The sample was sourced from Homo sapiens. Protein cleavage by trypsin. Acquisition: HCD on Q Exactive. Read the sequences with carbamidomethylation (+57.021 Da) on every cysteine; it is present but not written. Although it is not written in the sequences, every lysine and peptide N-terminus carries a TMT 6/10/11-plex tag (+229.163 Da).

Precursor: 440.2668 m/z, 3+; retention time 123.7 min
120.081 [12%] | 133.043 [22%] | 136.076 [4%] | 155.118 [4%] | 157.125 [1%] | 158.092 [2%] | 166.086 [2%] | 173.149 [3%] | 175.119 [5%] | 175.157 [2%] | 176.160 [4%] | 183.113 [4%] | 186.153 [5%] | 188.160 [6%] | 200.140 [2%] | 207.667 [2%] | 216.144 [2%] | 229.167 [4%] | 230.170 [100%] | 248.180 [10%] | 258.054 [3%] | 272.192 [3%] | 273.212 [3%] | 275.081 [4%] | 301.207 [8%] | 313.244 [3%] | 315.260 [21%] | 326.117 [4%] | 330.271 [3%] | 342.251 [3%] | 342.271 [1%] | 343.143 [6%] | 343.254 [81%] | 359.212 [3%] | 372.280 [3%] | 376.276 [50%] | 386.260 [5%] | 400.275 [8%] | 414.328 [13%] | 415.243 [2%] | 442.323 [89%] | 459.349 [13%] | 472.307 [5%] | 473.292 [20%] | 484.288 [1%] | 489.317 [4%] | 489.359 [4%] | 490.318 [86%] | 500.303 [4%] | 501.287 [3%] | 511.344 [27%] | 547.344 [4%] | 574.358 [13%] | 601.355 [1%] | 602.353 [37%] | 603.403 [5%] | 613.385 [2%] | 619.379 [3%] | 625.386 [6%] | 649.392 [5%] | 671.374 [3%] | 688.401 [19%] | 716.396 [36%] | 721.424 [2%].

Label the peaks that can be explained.
230.17 = whole tag | 442.32 = b2 | 490.32 = y2 | 343.25 = b1 | 376.28 = y1 | 602.35 = b3 | 716.40 = b4 | 133.04 = imm(C(cam)) | 315.26 = a1 | 473.29 = y2-NH3 | 688.40 = a4 | 574.36 = a3 | 414.33 = a2 | 472.31 = y2-H2O | 603.40 = y3 | 275.08 = int CN

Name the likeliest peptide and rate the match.
LVCNINK (high, 99%)

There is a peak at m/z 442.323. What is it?
m/z 442.323 represents b2, namely the first 2 residues (LV), charge 1+.

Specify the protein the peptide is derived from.
Alpha-(1,6)-fucosyltransferase (FUT8, Q9BYC5), residues 210 to 216.